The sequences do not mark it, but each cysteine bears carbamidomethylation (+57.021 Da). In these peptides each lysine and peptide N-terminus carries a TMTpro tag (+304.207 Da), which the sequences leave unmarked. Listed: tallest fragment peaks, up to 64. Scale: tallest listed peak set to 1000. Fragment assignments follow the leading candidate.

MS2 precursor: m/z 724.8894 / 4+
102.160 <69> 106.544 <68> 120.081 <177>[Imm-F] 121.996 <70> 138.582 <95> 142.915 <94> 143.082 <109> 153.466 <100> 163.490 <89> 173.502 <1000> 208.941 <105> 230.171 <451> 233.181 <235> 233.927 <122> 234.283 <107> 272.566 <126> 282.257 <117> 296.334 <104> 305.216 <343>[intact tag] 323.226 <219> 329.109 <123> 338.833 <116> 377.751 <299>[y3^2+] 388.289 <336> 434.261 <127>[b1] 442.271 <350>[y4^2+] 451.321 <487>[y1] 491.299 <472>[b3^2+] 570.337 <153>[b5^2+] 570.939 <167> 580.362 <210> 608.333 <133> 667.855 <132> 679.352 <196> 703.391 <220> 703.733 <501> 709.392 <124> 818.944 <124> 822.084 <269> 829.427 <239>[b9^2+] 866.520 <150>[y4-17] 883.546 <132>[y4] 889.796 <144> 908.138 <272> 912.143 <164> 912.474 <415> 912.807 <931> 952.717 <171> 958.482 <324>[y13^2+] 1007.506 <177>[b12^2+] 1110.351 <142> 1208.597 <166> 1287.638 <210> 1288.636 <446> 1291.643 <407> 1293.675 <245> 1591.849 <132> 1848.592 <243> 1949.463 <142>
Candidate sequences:
1) EKDASTCQEQLDEFRK, probability 90%
Modified residues: only the fixed ones
Theoretical neutral mass: 2895.5218 Da
Precursor mass error: +2.3 ppm
Share of listed intensity explained: 25%
Bonds covered: 7 of 15
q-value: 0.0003
Source protein: Microtubule-actin cross-linking factor 1, isoforms 1/2/3/4 (Macf1, Q9QXZ0)
Protein positions: 4281-4296
Observed mass: 2895.528 Da
Stretches of unproven order: K2-D3, A4-S5, T6-E9, Q10-D12, F14-R15

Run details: Organism: Mus musculus. The proteins underwent trypsin digestion. MS/MS on Orbitrap Fusion, fragmentation by HCD.